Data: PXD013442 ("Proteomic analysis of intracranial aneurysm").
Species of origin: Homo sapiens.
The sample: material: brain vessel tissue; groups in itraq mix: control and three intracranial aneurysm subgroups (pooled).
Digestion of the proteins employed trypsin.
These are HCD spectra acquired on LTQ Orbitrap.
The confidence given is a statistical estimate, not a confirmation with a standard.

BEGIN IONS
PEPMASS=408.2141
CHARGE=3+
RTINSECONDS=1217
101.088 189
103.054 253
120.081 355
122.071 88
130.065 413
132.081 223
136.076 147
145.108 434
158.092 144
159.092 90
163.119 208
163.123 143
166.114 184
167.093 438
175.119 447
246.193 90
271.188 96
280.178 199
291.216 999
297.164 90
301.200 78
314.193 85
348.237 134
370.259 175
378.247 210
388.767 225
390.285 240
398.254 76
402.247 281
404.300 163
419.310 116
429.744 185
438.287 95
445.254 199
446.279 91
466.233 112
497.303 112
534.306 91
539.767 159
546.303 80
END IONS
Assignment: (+144.10)-FLENEDRR
Confidence: 99%
Mods: an iTRAQ 4-plex tag on the N-terminus
Formula: C49[13C]3H83N16[15N]O17
Monoisotopic mass: 1221.6224 Da
Matched intensity: 23%
Bonds covered: 4 of 7
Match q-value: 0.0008
Protein match: Alpha-1-antitrypsin (SERPINA1, P01009)
Taxon: Homo sapiens
Neutral mass: 1221.620 Da
Stretches of unproven order: L2-E3, N4-D6
Ion assignments:
175.119  y1
166.114  y2^2
466.233  y7^2
534.306  b3
158.092  y1-NH3
314.193  y2-NH3
120.081  imm(F)
145.108  intact tag